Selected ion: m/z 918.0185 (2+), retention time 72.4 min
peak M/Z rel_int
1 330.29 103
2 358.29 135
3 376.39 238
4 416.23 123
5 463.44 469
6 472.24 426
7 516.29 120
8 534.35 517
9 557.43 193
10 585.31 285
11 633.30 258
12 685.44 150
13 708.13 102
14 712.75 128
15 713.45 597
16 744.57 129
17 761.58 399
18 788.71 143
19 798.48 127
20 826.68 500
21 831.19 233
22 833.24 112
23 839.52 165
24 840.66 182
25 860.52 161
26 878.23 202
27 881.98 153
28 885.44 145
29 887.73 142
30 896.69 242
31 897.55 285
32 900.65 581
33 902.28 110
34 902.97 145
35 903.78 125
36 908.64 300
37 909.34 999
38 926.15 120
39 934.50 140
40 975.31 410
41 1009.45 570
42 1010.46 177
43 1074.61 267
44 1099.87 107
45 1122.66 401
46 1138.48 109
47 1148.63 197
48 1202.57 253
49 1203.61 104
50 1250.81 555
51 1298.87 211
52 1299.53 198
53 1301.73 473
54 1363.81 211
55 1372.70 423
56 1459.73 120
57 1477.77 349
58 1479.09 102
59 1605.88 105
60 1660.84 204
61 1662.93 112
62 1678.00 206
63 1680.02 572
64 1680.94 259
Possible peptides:
#1 (+229.16)-QNLQIC(+45.99)VQVASK(+229.16) [65%]
#2 (+229.16)-QNLQLC(+45.99)VQVASK(+229.16) [30%]
Leucine and isoleucine cannot be told apart here.
Precursor neutral mass: 1834.022 Da
Peaks accounted for under the best match: a1 330.29, b1 358.29, y1 376.39, y2 463.44, b2 472.24, y3-H2O 516.29, y3 534.35, a3 557.43, b3 585.31, y4 633.30, a4 685.44, b4 713.45, y5 761.58, a5 798.48, b5 826.68, y6 860.52, prec-H2O²⁺ 909.34, b6 975.31, y7 1009.45, y7 13C 1010.46, b7 1074.61, y8 1122.66, b8 1202.57, b8 13C 1203.61, y9 1250.81, b9 1301.73, y10 1363.81, b10 1372.70, b11 1459.73, y11 1477.77

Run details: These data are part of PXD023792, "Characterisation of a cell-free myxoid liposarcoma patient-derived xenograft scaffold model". This one is from Homo sapiens. Experimental condition: material: decellularised tumour scaffold; clinical group: myxoid liposarcoma. Digestion enzyme: trypsin. The mass spectrometer used was Orbitrap Fusion, with CID as the fragmentation method. The fragment scans are low resolution (about ±0.5 m/z).